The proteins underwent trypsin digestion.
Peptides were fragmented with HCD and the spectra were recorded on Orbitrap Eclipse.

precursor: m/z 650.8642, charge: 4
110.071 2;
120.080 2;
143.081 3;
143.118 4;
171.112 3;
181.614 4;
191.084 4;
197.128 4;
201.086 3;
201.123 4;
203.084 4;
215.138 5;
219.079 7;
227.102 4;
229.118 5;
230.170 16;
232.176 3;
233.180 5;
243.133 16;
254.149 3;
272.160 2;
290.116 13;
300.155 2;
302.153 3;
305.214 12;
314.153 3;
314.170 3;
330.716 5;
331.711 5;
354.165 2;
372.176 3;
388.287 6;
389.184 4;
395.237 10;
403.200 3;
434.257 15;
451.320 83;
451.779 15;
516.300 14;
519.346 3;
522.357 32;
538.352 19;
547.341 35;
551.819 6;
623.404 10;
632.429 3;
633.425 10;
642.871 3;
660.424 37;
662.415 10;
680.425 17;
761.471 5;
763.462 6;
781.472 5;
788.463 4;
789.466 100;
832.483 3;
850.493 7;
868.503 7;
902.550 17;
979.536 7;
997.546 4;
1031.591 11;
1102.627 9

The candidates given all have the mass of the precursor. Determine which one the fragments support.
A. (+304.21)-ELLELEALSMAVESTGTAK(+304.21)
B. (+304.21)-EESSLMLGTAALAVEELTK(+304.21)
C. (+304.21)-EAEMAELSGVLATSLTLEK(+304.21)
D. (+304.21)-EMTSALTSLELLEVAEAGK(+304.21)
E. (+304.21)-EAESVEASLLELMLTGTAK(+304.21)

A
Count of matched b and y ions: 14 for A, 2 for B, 2 for C, 3 for D and 6 for E.

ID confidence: high, 99%
Explained peaks: 143.12 int AV-CO, 171.11 int AV, 191.08 int SM-CO, 201.09 int EA, 201.12 int LS, 203.08 int MA, 215.14 int LE-CO, 219.08 int SM, 229.12 int VE, 243.13 int LE, 254.15 int ALS-H2O, 272.16 int ALS, 290.12 int SMA, 300.16 int AVE, 302.15 int MAV, 305.21 intact tag, 314.17 int LEA, 331.71 y4-H2O++, 354.17 int ELE-H2O, 372.18 int ELE, 389.18 int SMAV, 403.20 int ALSM, 434.26 b1, 451.32 y1, 519.35 a2, 522.36 y2, 547.34 b2, 623.40 y3, 632.43 a3, 660.42 b3, 662.42 y4-H2O, 680.43 y4, 761.47 a4, 763.46 y5-H2O, 781.47 y5, 789.47 b4, 850.49 y6-H2O, 868.50 y6, 902.55 b5, 979.54 y7-H2O, 997.55 y7, 1031.59 b6, 1102.63 b7